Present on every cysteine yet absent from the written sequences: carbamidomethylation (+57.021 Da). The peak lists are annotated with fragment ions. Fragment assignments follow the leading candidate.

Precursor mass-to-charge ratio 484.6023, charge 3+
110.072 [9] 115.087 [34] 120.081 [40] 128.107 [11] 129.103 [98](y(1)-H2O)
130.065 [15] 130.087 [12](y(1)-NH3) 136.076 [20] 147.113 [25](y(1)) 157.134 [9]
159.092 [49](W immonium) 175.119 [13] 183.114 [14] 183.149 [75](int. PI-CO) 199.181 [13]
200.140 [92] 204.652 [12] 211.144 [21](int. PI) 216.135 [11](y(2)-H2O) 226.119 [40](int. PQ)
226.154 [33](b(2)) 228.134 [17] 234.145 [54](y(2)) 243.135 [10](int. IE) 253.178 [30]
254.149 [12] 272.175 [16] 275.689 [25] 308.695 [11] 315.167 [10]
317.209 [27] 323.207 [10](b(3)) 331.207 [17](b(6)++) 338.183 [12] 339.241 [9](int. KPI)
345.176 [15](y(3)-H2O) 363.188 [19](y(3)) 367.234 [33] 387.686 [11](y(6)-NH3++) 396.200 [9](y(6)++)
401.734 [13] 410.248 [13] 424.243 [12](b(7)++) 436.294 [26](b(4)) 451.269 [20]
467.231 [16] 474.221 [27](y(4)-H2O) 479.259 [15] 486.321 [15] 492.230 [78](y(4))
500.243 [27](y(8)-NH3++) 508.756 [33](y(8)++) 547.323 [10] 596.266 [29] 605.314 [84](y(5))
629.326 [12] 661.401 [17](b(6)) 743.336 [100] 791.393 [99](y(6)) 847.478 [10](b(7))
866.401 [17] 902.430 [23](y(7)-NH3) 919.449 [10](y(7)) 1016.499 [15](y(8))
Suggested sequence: PKPIPQWIEESK, probability 99%
Modified residues: none
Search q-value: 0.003
Protein match: Uncharacterized protein (WBGene00104946, A0A8R1YFW3)
Organism: Pristionchus pacificus

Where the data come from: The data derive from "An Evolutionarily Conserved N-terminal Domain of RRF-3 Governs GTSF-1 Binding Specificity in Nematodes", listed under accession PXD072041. Organisms in this study: Caenorhabditis briggsae and Pristionchus pacificus. Gravid adult lysate immunoprecipitation; short SDS-PAGE run, in-gel trypsin digestion, StageTip desalting; nano-LC C18 94 min gradient on Q Exactive Plus, top 10 data-dependent acquisition, label-free quantification with MaxQuant. The sample: material: whole animals (gravid adults); genotype: wild type; treatment: IgG control (rabbit IgG); time: adult; extract: immunoprecipitation. The proteins were cleaved with trypsin. Acquisition: HCD on Q Exactive Plus.